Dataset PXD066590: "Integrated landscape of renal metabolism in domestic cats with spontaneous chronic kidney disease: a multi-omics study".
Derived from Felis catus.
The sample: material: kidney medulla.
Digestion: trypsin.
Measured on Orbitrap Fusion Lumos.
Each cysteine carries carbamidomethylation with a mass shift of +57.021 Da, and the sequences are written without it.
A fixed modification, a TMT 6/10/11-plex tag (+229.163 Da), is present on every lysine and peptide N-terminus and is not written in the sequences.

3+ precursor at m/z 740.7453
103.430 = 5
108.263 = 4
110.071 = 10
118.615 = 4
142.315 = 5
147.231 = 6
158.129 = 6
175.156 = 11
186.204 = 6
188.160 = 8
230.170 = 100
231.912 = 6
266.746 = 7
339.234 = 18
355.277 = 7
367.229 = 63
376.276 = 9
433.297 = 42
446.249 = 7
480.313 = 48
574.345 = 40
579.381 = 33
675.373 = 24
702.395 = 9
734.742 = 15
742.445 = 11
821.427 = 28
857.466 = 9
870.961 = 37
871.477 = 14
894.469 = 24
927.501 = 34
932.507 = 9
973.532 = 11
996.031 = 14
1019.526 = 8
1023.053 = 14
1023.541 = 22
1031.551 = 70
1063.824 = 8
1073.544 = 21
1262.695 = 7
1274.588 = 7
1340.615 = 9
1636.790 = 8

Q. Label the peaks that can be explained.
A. 110.071 (Imm-H), 230.170 (cleaved tag), 339.234 (a(1)), 367.229 (b(1)), 376.276 (y(1)), 433.297 (y(2)), 480.313 (b(2)), 574.345 (y(6)^2+), 579.381 (b(3)), 675.373 (y(8)^2+), 734.742 (precursor-H2O^3+), 742.445 (b(4)), 821.427 (y(10)^2+), 870.961 (y(11)^2+), 894.469 (b(11)^2+), 927.501 (y(12)^2+), 1073.544 (b(7))

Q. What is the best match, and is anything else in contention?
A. HLVYESDQNKDGK
Probability: 99%

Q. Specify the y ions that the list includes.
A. y1, y2, y6, y8, y10, y11 and y12.